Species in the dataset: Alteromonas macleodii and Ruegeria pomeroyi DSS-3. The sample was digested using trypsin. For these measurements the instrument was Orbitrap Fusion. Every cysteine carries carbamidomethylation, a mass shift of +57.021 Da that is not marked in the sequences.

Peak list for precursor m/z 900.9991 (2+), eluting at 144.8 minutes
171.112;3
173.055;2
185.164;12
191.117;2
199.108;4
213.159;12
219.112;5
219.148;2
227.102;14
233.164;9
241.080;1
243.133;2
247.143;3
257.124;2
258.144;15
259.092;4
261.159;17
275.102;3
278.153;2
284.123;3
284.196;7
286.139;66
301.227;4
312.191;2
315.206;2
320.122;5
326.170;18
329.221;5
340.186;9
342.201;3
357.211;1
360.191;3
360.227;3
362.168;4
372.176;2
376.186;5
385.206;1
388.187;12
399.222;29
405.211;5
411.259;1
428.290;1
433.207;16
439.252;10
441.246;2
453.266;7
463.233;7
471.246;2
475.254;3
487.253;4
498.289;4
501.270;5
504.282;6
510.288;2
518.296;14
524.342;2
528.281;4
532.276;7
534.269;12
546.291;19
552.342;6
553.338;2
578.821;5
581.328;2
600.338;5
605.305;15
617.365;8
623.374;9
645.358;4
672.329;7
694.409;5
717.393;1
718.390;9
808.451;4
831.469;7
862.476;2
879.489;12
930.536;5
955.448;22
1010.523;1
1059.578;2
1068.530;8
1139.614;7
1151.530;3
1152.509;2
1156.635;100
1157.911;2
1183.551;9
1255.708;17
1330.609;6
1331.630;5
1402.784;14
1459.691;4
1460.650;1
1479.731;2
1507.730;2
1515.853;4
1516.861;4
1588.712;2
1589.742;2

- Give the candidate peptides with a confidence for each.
  #1 DGILFVPEVLLAANAMK (confidence 0.99)

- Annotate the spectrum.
  278.15 y2, 463.23 y4, 534.27 y5, 605.31 y6, 718.39 y7, 831.47 y8, 930.54 y9, 1059.58 y10, 1156.64 y11, 578.82 y11^2, 1255.71 y12, 1402.78 y13, 1515.85 y14, 173.06 b2, 286.14 b3, 399.22 b4, 546.29 b5, 645.36 b6, 1139.61 y11-NH3, 528.28 b5-H2O, 258.14 a3, 518.30 a5, 617.37 a6, 171.11 internal GI, 185.16 internal VL-CO, 199.11 internal PE-CO, 213.16 internal VL, 219.15 internal FV-CO, 227.10 internal PE, 233.16 internal LF-CO, 247.14 internal FV, 257.12 internal AAN, 261.16 internal LF, 284.20 internal GIL, 326.17 internal VPE, 342.20 internal EVL, 360.23 internal LFV, 439.25 internal PEVL, 623.37 internal PEVLLA, 1516.86 y14 isotope

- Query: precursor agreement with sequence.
  Error in ppm: -1.1 (calculated m/z 901.0000).

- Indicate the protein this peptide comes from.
  Corrinoid methyltransferase protein, putative (SPO2160, Q5LRG8, Ruegeria pomeroyi), residues 68 to 84.

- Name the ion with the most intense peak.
  The ion at m/z 1156.635 is y11, corresponding to the last 11 residues (PEVLLAANAMK), charge 1+.

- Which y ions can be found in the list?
  y2, y4, y5, y6, y7, y8, y9, y10, y11, y12, y13 and y14.